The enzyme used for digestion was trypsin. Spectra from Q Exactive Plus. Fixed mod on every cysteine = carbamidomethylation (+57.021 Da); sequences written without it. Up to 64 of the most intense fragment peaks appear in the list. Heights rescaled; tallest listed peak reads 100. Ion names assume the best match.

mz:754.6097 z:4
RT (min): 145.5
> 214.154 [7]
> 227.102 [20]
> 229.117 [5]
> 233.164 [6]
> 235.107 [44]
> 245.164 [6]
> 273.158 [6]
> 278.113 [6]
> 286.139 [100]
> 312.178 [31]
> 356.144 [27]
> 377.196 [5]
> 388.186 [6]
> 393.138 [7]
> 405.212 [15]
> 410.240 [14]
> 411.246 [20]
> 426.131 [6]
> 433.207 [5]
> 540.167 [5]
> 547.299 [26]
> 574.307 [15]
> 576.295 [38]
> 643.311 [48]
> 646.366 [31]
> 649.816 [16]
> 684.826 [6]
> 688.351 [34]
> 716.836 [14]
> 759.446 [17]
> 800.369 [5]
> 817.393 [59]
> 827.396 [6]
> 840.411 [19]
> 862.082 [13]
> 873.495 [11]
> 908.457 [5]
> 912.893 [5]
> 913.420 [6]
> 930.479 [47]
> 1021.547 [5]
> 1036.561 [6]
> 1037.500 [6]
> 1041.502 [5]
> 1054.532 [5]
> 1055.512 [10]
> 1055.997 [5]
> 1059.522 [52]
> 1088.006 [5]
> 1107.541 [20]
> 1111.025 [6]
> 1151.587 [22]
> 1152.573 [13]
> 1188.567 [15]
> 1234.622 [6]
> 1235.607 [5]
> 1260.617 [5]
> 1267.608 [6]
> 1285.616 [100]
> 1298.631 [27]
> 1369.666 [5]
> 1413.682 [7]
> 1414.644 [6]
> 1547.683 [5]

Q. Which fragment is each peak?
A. 312.178: y2; 411.246: y3; 574.307: y4; 688.351: y5; 817.393: y6; 930.479: y7; 1059.522: y8; 1188.567: y9; 1285.616: y10; 643.311: y10++; 716.836: y11++; 1547.683: y12; 912.893: y14++; 286.139: b3; 433.207: b4; 800.369: y6-NH3; 1041.502: y8-H2O; 1267.608: y10-H2O; 1414.644: y11-H2O; 684.826: y11-CH4SO++; 405.212: a4; 227.102: int(PE); 229.117: int(LD); 278.113: int(NY); 356.144: int(PEE); 393.138: int(NYD); 410.240: int(PAIQ); 426.131: int(YDM[+15.9949]); 547.299: int(PAIQH); 646.366: int(PAIQHV)

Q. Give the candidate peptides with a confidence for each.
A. GLDFPAIQHVINYDM[+15.9949]PEEIENYVHR - 99%

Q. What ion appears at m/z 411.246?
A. That's y3 at m/z 411.246, in other words the last 3 residues (VHR), charge 1+.

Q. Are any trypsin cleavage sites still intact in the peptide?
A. It has none.

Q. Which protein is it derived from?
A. Probable ATP-dependent RNA helicase DDX41 (Ddx41, Q91VN6), residues 495 to 519.

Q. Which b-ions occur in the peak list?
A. b3 and b4.